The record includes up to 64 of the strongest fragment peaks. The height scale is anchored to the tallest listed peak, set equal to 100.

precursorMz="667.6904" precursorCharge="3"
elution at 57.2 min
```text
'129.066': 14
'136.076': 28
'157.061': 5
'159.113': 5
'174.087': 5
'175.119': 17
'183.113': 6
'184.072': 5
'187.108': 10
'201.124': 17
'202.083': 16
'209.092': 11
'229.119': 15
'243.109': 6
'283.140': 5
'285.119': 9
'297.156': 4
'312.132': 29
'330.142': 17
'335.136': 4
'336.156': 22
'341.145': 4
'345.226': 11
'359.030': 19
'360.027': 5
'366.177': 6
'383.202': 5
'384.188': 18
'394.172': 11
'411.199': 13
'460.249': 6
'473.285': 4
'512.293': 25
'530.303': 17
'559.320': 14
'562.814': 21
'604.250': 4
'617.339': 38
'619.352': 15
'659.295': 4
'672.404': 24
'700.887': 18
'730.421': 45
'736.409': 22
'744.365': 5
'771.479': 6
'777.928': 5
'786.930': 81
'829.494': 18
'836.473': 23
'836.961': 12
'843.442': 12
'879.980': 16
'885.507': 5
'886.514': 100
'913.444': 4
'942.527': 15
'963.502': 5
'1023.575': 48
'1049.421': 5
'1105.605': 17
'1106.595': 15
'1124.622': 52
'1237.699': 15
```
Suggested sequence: GANSVTAYITHGVLSGGAVAR, probability 99%
PTMs: none
Theoretical neutral mass: 2000.0439 Da
Matched intensity: 74%
Backbone bonds with an ion: 17 of 20
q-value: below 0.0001
Source protein: Ribose-phosphate pyrophosphokinase (prsA, Q57BY4)
Position in protein: 236-256
Taxon: Brucella abortus
Residues the ladder does not order: G1-A2, G17-A18, V19-A20
Peak identities: 886.514 y10; 786.930 y16++; 1124.622 y12; 1023.575 y11; 730.421 y8; 617.339 y7; 312.132 b4-H2O; 136.076 immonium Y; 512.293 y11++; 836.473 y17++; 336.156 int TAY; 736.409 y15++; 562.814 y12++; 829.494 y9; 700.887 y14++; 175.119 y1; 330.142 b4; 201.124 int VT; 530.303 y6; 879.980 y18++; 202.083 int NS; 619.352 y13++; 1237.699 y13; 129.066 b2; 411.199 b5-H2O; 345.226 y3; 187.108 int SV; 243.109 b3; 183.113 int VT-H2O; 174.087 int NS-CO; 159.113 int SV-CO; 777.928 y16-H2O++; 184.072 int NS-H2O; 473.285 y5

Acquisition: This one is from Brucella abortus. Proteolysis: trypsin. The experiment used Q Exactive as its mass spectrometer.